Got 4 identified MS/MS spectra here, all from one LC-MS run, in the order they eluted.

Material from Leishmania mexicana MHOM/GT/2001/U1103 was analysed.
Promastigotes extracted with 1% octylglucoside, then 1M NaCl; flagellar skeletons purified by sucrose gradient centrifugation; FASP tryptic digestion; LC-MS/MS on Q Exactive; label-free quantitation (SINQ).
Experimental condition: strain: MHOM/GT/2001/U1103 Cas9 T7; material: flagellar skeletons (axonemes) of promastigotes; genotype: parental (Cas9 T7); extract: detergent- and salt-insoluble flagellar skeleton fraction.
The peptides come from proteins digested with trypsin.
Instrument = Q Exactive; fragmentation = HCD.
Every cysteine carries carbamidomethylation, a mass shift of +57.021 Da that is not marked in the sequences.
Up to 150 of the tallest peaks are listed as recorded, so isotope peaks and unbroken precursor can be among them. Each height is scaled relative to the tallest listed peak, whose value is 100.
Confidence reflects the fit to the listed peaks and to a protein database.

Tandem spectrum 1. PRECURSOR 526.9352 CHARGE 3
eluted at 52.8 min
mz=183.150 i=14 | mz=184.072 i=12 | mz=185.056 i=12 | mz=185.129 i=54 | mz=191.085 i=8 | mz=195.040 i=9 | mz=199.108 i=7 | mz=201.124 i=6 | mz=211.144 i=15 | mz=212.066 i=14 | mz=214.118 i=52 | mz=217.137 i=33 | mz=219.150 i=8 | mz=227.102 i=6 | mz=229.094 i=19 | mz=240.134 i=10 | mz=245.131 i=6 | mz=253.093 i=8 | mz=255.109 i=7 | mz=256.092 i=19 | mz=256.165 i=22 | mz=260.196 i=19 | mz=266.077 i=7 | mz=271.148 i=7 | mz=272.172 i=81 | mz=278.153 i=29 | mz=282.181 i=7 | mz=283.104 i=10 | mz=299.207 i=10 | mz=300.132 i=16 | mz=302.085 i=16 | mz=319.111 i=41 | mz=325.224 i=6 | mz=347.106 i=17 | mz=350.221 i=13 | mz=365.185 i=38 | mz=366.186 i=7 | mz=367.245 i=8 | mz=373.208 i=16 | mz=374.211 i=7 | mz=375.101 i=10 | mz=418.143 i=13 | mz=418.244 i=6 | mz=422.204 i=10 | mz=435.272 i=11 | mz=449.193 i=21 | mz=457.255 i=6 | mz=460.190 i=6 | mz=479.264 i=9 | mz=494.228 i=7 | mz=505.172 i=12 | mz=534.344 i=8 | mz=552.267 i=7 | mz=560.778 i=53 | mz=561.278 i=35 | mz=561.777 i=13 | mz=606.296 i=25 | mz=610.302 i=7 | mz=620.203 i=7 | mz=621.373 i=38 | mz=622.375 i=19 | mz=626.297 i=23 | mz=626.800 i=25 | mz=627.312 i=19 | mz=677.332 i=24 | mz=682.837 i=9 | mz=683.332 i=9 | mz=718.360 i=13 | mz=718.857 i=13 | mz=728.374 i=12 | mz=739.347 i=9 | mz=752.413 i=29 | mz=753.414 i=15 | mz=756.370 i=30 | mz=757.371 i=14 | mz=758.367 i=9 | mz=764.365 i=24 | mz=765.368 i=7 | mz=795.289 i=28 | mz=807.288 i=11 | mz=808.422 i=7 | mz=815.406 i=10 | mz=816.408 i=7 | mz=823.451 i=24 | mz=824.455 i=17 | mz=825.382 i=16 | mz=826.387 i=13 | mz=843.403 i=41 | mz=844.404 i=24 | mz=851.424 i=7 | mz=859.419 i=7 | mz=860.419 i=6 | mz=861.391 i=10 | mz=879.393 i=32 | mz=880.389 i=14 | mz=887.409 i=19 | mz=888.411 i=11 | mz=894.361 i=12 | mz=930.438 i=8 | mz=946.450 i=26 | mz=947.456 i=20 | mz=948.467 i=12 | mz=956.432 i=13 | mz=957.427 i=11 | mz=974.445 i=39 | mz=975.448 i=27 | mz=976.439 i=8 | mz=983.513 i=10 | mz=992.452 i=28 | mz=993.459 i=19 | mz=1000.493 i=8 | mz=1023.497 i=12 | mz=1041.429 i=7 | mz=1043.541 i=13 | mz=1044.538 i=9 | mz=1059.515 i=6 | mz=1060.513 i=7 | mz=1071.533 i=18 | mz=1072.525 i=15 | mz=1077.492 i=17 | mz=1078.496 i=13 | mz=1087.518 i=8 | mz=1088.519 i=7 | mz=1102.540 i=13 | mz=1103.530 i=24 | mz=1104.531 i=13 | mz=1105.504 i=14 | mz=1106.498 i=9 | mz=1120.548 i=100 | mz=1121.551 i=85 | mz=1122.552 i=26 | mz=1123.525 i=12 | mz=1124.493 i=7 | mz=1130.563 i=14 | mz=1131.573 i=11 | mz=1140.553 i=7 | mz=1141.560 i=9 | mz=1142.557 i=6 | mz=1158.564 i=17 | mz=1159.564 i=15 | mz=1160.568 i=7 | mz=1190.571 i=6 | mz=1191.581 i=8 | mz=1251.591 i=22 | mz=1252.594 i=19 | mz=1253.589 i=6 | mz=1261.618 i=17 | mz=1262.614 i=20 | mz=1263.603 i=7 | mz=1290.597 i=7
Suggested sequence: AAALMPLREMESMK selected as M+1, almost certain, 99%
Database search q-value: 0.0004 | Protein's organism: Leishmania mexicana | Observed mass: 1577.784 Da (M+1 peak)
Explained peaks:
214.12: b3
256.17: AAL internal
278.15: y2
365.19: y3
366.19: y3 13C
367.25: PLR internal
494.23: y4
552.27: y9-NH3++
560.78: y9++
561.28: y9++ 13C
561.78: y9++ 13C2
626.30: y10++
626.80: y10++ 13C
682.84: y11++
683.33: y11++ 13C
718.36: y12++
718.86: y12++ 13C
756.37: PLREME internal
757.37: PLREME internal 13C
1023.50: y8
1102.54: y9-H2O
1103.53: y9-NH3
1104.53: y9-NH3 13C
1120.55: y9
1121.55: y9 13C
1122.55: y9 13C2
1251.59: y10
1252.59: y10 13C
1253.59: y10 13C2

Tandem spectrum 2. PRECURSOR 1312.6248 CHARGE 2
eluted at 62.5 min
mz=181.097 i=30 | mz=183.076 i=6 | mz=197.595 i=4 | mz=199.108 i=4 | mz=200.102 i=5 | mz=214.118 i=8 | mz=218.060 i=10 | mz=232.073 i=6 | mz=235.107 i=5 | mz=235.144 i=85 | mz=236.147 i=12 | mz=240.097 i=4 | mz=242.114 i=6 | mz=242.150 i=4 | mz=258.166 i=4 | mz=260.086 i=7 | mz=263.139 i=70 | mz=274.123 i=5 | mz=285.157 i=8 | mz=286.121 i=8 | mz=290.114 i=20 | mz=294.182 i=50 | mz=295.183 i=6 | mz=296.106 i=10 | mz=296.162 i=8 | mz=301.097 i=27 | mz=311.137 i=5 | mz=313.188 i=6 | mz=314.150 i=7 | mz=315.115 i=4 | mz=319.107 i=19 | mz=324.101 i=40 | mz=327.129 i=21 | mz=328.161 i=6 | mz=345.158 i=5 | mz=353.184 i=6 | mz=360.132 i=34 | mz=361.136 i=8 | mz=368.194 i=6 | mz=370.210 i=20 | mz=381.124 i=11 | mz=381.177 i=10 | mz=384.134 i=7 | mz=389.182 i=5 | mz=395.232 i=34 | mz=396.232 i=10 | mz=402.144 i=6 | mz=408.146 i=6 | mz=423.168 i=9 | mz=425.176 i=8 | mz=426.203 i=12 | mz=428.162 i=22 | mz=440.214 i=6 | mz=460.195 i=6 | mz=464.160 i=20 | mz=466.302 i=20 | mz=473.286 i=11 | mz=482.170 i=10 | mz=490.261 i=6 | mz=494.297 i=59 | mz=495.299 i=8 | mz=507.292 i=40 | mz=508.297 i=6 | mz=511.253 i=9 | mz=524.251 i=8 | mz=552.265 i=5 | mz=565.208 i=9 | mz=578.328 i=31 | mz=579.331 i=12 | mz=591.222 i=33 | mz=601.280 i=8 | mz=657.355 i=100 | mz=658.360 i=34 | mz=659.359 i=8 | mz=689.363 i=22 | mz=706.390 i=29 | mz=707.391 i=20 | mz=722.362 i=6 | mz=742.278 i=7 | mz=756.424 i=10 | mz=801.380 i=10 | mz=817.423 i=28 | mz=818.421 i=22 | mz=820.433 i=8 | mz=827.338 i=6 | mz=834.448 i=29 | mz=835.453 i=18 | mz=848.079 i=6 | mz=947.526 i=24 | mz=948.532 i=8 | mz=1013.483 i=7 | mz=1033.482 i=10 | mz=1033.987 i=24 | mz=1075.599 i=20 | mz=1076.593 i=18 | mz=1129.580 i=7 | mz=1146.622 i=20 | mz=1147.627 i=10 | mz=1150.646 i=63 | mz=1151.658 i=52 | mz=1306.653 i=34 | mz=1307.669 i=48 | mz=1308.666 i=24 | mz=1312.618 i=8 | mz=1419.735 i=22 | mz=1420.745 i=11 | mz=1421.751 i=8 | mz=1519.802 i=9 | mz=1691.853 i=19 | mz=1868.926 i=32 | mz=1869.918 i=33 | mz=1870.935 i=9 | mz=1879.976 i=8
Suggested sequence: YVYCGTTSGDVICAQLQQANVFK selected as M+2, almost certain, 99%
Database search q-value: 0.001 | Protein's organism: Leishmania mexicana | Observed mass: 2623.235 Da (M+2 peak)
Explained peaks:
235.14: a2
236.15: a2 13C
260.09: SGD internal
263.14: b2
285.16: ANV internal
294.18: y2
295.18: y2 13C
301.10: CGT-H2O internal
313.19: AQL internal
319.11: CGT internal
328.16: QQA internal
345.16: ICA internal
360.13: CAQ internal
361.14: TSGD internal
370.21: QLQ internal
381.12: YCG internal
423.17: VYC internal
426.20: b3
482.17: YCGT internal
490.26: y4-NH3
507.29: y4
508.30: y4 13C
578.33: y5
579.33: y5 13C
689.36: y6-NH3
706.39: y6
707.39: y6 13C
817.42: y14++
827.34: b7-H2O
834.45: y7
835.45: y7 13C
947.53: y8
948.53: y8 13C
1075.60: y9
1146.62: y10
1147.63: y10 13C
1306.65: y11
1419.74: y12
1420.75: y12 13C
1421.75: y12 13C2

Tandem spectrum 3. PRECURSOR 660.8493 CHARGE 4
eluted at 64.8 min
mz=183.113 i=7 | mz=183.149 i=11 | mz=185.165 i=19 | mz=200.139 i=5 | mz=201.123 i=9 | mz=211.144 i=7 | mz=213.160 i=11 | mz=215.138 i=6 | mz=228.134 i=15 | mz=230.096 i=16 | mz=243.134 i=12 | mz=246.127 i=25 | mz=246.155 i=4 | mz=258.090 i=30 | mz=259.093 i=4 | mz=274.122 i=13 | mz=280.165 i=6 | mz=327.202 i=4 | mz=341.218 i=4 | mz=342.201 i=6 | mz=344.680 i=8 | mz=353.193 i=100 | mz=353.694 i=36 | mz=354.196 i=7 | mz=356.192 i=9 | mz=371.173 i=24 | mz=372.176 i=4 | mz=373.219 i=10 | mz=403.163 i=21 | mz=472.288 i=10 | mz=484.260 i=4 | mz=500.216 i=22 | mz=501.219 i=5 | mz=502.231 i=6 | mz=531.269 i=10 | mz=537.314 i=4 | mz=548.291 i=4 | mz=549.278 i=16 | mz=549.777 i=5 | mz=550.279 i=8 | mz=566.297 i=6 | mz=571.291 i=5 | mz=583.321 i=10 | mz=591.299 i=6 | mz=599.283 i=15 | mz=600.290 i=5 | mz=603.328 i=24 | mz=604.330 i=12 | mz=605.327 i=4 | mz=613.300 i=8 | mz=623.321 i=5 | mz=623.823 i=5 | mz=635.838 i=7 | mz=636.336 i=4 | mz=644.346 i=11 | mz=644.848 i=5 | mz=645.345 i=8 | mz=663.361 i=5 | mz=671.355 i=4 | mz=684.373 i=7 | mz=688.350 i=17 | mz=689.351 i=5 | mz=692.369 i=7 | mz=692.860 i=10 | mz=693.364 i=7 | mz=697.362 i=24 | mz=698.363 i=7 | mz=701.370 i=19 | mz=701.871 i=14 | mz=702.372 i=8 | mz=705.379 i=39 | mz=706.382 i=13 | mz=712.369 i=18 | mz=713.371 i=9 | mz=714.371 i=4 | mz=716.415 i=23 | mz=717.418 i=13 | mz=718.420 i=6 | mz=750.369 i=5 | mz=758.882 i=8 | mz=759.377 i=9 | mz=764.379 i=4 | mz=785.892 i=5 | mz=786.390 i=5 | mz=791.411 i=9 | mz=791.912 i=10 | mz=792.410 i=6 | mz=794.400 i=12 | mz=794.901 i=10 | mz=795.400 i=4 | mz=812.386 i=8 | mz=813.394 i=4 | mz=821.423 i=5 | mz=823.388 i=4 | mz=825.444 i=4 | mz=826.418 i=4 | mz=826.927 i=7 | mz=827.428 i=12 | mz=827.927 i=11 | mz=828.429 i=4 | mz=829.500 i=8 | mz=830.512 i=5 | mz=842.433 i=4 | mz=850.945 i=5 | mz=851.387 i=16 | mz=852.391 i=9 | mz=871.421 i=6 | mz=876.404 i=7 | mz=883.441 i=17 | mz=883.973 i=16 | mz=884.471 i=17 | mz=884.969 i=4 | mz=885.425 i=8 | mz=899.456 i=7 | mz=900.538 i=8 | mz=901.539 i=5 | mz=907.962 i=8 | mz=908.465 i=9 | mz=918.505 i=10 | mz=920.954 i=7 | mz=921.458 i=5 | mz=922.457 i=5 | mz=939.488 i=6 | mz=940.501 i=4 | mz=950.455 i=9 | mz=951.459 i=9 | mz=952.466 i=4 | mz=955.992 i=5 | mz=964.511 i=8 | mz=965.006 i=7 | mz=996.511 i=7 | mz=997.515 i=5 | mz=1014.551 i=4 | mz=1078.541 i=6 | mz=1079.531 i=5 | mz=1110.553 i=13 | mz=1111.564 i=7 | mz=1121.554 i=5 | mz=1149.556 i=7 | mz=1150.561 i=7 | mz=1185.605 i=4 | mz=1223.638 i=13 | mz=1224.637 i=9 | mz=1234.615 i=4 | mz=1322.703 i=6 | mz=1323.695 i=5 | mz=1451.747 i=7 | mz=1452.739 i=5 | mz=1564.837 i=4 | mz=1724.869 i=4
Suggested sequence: LPCLEVLNLADNPITRDPNYRR selected as M+1, almost certain, 99%
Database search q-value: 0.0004 | Protein's organism: Leishmania mexicana | Observed mass: 2639.368 Da (M+1 peak)
Explained peaks:
183.15: a2
211.14: b2
327.20: VLN internal
341.22: LNL internal
342.20: LEV internal
344.68: y5-NH3++
353.19: y5++
353.69: y5++ 13C
354.20: y5++ 13C2
371.17: b3
372.18: b3 13C
403.16: CLE internal
484.26: b4
500.22: PCLE internal
501.22: PCLE internal 13C
502.23: CLEV internal
531.27: PNYR internal
583.32: PITRD internal
591.30: y4-NH3
599.28: PCLEV internal
600.29: PCLEV internal 13C
613.30: b5
635.84: y10-NH3++
636.34: y10-NH3++ 13C
644.35: y10++
644.85: y10++ 13C
645.35: y10++ 13C2
684.37: a6
688.35: y5-NH3
689.35: y5-NH3 13C
692.37: y11-H2O++
692.86: y11-NH3++
693.36: y11-NH3++ 13C
701.37: y11++
701.87: y11++ 13C
702.37: y11++ 13C2
705.38: y5
706.38: y5 13C
712.37: b6
713.37: b6 13C
714.37: b6 13C2
750.37: y12-NH3++
758.88: y12++
759.38: y12++ 13C
785.89: y13-NH3++
786.39: y13-NH3++ 13C
794.40: y13++
794.90: y13++ 13C
795.40: y13++ 13C2
825.44: b7
842.43: y14-NH3++
850.95: y14++
899.46: y15-NH3++
907.96: y15++
908.47: y15++ 13C
939.49: b8
955.99: y16-NH3++
964.51: y16++
965.01: y16++ 13C

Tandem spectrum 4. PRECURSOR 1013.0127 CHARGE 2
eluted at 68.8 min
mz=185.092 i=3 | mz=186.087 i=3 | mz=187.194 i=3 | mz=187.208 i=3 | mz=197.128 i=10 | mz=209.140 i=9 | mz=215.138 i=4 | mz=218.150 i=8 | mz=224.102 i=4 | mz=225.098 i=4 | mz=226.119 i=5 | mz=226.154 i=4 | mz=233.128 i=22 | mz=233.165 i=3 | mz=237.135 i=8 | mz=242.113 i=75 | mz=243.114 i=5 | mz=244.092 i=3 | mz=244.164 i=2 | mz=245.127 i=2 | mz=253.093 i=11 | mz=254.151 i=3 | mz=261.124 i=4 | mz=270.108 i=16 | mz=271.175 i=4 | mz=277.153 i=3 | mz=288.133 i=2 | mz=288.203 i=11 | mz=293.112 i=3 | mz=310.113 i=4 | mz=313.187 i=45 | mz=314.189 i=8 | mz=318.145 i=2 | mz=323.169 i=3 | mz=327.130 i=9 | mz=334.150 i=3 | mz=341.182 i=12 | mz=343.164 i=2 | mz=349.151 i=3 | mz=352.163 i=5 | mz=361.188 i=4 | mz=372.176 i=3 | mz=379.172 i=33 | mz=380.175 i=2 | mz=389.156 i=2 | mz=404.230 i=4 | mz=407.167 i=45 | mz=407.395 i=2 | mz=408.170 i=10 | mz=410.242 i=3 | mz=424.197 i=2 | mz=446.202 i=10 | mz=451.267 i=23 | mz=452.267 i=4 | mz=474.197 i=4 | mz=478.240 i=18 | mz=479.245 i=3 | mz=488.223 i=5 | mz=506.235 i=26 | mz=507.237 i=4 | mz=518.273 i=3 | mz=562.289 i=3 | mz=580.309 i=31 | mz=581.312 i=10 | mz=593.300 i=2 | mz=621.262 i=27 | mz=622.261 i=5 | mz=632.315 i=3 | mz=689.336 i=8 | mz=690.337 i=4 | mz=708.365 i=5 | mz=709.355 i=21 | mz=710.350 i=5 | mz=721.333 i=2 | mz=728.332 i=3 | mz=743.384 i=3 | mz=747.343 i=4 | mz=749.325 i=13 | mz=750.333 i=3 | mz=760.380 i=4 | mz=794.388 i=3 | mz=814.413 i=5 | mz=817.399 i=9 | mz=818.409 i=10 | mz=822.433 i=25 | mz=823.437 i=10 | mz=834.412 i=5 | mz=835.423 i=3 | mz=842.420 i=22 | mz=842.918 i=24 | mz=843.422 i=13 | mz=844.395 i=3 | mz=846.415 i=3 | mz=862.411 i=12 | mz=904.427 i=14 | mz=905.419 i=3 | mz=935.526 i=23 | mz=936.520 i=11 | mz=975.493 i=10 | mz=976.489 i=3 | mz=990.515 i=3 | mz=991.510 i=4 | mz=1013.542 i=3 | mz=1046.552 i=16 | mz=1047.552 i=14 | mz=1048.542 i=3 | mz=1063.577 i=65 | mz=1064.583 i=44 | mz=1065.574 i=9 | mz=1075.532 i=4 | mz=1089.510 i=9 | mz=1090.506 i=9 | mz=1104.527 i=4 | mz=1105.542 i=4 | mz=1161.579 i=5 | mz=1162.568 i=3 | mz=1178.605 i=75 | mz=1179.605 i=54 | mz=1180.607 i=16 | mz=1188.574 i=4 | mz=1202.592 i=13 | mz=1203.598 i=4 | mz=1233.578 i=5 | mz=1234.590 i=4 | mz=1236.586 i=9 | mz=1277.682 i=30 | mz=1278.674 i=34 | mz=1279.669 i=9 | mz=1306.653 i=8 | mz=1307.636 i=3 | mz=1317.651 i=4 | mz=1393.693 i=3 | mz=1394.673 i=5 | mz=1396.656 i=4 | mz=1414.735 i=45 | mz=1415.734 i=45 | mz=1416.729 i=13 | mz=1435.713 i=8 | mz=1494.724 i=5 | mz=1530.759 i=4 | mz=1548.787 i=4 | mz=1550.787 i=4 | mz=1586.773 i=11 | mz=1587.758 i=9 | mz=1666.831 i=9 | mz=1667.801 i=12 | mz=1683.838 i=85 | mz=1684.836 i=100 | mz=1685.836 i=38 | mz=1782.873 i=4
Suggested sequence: SGPVPGDHVDQLLEEYLR selected as M+1, almost certain, 99%
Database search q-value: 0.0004 | Protein's organism: Leishmania mexicana | Observed mass: 2024.011 Da (M+1 peak)
Explained peaks:
197.13: PV internal
209.14: HV-CO internal
224.10: b3-H2O
225.10: DH-CO internal
237.14: HV internal
242.11: b3
243.11: b3 13C
244.09: DQ internal
253.09: DH internal
254.15: GPV internal
270.11: PGD internal
271.18: y2-NH3
277.15: YL internal
288.20: y2
293.11: EY internal
310.11: GDH internal
313.19: a4
314.19: a4 13C
323.17: b4-H2O
341.18: b4
343.16: VDQ internal
352.16: DHV internal
372.18: LEE internal
407.17: PGDH internal
408.17: PGDH internal 13C
451.27: y3
452.27: y3 13C
506.24: PGDHV internal
507.24: PGDHV internal 13C
562.29: y4-H2O
580.31: y4
581.31: y4 13C
621.26: PGDHVD internal
622.26: PGDHVD internal 13C
709.36: y5
747.34: b8
822.43: y6
823.44: y6 13C
842.42: y14++
842.92: y14++ 13C
843.42: y14++ 13C2
846.42: b9
935.53: y7
1046.55: y8-NH3
1047.55: y8-NH3 13C
1063.58: y8
1064.58: y8 13C
1089.51: b11
1090.51: b11 13C
1161.58: y9-NH3
1178.61: y9
1179.61: y9 13C
1180.61: y9 13C2
1202.59: b12
1203.60: b12 13C
1277.68: y10
1414.74: y11
1415.73: y11 13C
1416.73: y11 13C2
1586.77: y13
1666.83: y14-NH3
1683.84: y14
1684.84: y14 13C
1685.84: y14 13C2